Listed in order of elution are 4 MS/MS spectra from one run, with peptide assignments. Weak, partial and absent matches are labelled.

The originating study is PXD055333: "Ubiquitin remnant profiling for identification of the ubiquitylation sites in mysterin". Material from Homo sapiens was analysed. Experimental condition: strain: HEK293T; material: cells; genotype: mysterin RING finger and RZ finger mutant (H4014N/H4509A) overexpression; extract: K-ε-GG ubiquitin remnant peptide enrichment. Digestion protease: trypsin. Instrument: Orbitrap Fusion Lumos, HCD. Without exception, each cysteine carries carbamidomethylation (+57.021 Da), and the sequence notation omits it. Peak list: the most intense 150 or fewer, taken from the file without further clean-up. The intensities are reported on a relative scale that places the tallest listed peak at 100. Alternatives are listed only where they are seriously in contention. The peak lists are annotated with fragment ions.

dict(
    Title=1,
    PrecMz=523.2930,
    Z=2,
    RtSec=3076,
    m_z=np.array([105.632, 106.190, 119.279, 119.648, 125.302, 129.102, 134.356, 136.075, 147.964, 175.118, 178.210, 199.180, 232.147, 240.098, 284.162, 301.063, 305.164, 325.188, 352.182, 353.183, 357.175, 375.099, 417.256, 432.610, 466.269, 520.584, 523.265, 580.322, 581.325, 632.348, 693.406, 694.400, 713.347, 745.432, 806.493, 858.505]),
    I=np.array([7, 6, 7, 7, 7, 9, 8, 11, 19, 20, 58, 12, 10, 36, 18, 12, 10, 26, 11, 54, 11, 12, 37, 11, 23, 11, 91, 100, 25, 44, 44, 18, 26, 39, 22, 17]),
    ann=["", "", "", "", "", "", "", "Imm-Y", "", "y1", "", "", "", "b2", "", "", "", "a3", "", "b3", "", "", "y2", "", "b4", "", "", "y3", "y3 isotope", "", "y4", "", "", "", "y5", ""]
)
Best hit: (-17.03)-QQLLYK(+114.04)R (99%)
Mods: cyclisation to pyroglutamate on the N-terminus and a diglycine remnant of ubiquitin on K6 | Chemical formula: C47H76N14O13 | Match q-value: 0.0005 | Precursor neutral mass: 1044.571 Da

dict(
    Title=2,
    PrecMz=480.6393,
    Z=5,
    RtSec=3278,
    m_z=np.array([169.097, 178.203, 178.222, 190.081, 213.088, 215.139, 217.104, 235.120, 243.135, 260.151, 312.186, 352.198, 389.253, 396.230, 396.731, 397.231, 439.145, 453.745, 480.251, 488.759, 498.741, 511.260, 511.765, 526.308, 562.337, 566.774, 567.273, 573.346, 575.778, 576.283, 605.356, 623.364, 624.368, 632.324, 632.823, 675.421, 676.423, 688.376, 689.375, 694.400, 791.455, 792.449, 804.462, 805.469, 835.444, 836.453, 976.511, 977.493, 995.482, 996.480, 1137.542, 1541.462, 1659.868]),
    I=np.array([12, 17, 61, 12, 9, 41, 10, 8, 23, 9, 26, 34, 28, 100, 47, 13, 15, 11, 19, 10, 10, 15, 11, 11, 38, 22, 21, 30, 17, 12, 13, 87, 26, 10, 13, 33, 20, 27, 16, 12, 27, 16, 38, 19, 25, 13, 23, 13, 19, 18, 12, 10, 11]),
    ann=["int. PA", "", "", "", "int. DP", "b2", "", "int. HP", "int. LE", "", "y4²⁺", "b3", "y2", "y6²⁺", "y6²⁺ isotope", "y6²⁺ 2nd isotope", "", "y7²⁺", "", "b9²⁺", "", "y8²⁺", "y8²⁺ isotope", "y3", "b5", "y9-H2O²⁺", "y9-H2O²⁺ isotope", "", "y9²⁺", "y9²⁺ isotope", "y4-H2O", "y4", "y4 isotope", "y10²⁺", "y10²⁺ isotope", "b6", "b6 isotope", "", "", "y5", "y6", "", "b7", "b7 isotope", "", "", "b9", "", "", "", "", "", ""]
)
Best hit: TLHPLLEDGCIEDDPAPHK(+114.04)K (95%)
Mods: a diglycine remnant of ubiquitin on K19 | Chemical formula: C103H163N29O35S | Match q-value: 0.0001 | Precursor neutral mass: 2398.160 Da

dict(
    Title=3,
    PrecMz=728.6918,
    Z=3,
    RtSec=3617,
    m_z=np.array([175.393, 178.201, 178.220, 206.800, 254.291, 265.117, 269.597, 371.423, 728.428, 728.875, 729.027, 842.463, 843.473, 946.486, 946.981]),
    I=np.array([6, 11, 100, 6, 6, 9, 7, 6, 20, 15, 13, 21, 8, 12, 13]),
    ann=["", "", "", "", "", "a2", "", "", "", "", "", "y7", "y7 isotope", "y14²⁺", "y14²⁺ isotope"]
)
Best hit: YEYK(+114.04)SDQWKPLNLEEK (40%); else YEYKSDQWK(+114.04)PLNLEEK (20%)
Precursor neutral mass: 2183.054 Da

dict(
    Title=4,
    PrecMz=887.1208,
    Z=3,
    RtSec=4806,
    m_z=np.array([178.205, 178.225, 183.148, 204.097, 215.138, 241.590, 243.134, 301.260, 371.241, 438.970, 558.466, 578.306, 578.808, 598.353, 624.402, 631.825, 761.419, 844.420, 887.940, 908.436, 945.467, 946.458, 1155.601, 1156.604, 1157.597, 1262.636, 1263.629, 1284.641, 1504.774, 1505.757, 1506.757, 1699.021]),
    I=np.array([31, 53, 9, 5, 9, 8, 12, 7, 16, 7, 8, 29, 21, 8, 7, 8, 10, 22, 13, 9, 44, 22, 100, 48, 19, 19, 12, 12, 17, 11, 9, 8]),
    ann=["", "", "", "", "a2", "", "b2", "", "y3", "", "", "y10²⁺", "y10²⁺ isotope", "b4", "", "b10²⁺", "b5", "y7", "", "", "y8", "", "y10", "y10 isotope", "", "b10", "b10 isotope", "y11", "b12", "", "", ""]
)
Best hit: LEIK(+114.04)YIDSADLEPITSQEEPVR (90%)
Mods: a diglycine remnant of ubiquitin on K4 | Chemical formula: C116H187N29O42 | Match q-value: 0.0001 | Precursor neutral mass: 2658.341 Da